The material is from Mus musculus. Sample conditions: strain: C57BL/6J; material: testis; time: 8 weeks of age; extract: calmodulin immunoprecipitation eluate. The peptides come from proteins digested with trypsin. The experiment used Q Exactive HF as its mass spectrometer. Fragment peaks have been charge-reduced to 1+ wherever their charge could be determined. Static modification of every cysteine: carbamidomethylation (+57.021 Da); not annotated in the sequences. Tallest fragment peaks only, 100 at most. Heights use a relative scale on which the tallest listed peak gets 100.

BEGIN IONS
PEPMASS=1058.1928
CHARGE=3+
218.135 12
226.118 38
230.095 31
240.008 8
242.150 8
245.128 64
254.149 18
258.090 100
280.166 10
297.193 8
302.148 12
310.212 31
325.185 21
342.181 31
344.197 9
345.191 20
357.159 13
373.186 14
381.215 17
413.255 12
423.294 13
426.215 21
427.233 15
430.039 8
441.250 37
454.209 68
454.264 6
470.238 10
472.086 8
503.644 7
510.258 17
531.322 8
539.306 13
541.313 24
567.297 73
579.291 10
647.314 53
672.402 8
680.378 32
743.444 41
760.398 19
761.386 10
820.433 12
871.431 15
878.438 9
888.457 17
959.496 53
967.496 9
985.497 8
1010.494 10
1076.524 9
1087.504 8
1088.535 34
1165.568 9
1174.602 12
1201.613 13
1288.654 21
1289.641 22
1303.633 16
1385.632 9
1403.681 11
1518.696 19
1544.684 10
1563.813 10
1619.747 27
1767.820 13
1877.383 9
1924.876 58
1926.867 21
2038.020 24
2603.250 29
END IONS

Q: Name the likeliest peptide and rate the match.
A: GAPFPVPCPVLLGTFTDDSLEAQLHEYAK [very high]

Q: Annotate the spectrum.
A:
b3: 226.118
internal PVL: 310.212
internal PFP: 342.181
internal FPV: 344.197
a4: 345.191
internal VPC: 357.159
b4: 373.186
y3: 381.215
internal PVLL: 423.294
internal PFPV: 441.250
internal PVPC: 454.209
b5: 470.238
y4: 510.258
internal PCPVL: 567.297
y5: 647.314
internal PCPVLL: 680.378
y6: 760.398
y7-NH3: 871.431
y7: 888.457
y8: 959.496
y18-H2O++: 1010.494
y9: 1088.535
y21-NH3++: 1165.568
y10: 1201.613
y11: 1288.654
y12: 1403.681
y13: 1518.696
y14: 1619.747
y17: 1924.876

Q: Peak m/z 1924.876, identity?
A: The m/z 1924.876 peak is y17, meaning the last 17 residues (GTFTDDSLEAQLHEYAK), charge 1+.

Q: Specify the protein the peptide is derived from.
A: Inactive serine/threonine-protein kinase TEX14 (Tex14, Q7M6U3), residues 4 to 32.